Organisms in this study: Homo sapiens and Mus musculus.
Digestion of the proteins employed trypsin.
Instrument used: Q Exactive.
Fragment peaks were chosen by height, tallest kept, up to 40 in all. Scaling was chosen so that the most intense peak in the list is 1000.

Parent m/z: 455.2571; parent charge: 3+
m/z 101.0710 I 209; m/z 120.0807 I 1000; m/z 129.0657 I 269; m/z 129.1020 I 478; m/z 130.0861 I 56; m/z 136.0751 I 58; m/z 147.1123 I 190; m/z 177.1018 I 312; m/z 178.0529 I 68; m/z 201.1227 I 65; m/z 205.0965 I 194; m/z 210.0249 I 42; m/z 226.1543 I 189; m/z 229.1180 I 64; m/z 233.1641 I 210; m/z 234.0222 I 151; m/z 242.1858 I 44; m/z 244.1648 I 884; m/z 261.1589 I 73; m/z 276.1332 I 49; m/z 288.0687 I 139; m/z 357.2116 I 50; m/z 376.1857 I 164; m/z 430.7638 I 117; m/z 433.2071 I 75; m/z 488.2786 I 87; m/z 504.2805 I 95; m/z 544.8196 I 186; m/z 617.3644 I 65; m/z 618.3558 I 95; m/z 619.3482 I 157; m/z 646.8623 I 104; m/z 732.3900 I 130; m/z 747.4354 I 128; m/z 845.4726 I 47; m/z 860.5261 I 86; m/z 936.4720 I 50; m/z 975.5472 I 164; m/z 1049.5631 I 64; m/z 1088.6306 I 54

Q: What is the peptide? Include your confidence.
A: AGFLDLKDFLPK, probability 99%

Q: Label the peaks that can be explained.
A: a2+ at 101.0710, imm(F) at 120.0807, b2+ at 129.0657, y1-H2O+ at 129.1020, y1-NH3+ at 130.0861, y1+ at 147.1123, int GF-CO at 177.1018, int LD-CO at 201.1227, int GF at 205.0965, y2-H2O+ at 226.1543, int LD at 229.1180, int FL-CO at 233.1641, int LK at 242.1858, y2+ at 244.1648, int FL at 261.1589, b3+ at 276.1332, int DLK at 357.2116, int FLD at 376.1857, y7++ at 430.7638, int GFLD at 433.2071, y8++ at 488.2786, int LKDF at 504.2805, y9++ at 544.8196, y10++ at 618.3558, y5+ at 619.3482, y11++ at 646.8623, y6+ at 747.4354, y7+ at 860.5261, y8+ at 975.5472, y9+ at 1088.6306

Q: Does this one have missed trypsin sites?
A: 1 missed, following K7.

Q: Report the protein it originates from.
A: Talin-1 (TLN1, Q9Y490, Homo sapiens), residues 257 to 268; number of other genes with the same peptide: 1.

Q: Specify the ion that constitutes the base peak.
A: Ion imm(F) is the peak at m/z 120.0807: the immonium ion of phenylalanine.